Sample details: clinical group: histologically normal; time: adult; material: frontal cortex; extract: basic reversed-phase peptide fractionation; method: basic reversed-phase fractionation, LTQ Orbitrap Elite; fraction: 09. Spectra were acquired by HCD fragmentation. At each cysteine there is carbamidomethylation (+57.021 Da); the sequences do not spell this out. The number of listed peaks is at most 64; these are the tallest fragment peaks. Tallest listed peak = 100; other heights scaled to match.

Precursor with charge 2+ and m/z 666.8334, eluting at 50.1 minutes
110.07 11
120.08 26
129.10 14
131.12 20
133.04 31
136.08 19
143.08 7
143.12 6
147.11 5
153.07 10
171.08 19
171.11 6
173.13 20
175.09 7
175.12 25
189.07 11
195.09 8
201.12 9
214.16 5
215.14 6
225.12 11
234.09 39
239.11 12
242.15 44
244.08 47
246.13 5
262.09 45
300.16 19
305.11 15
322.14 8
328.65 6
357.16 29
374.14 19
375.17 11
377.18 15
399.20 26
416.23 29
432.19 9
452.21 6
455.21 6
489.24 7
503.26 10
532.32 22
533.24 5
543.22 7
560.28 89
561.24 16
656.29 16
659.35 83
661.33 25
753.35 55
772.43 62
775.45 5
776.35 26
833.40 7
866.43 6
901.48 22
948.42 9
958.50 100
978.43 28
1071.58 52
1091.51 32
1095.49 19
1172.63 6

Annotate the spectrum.
a1 133.04, LG-CO internal 143.12, LG internal 171.11, y1 175.12, TL internal 215.14, a2 234.09, b2-H2O 244.08, b2 262.09, LGE internal 300.16, b3-H2O 357.16, b3 375.17, y4-NH3 399.20, y4 416.23, b4 432.19, y5 503.26, a5 533.24, b5-H2O 543.22, y6 560.28, b5 561.24, y7 659.35, y8 772.43, y9 901.48, y10 958.50, y11 1071.58, y12 1172.63

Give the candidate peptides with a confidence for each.
CTLGEIVGSPGSR (confidence 99%)

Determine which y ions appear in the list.
y1, y4, y5, y6, y7, y8, y9, y10, y11 and y12.

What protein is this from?
Copine-5 (CPNE5, Q9HCH3), residues 117 to 129.

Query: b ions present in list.
b2, b3, b4 and b5.

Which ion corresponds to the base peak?
The signal at m/z 958.50 is annotated y10: the last 10 residues (GEIVGSPGSR), charge 1+.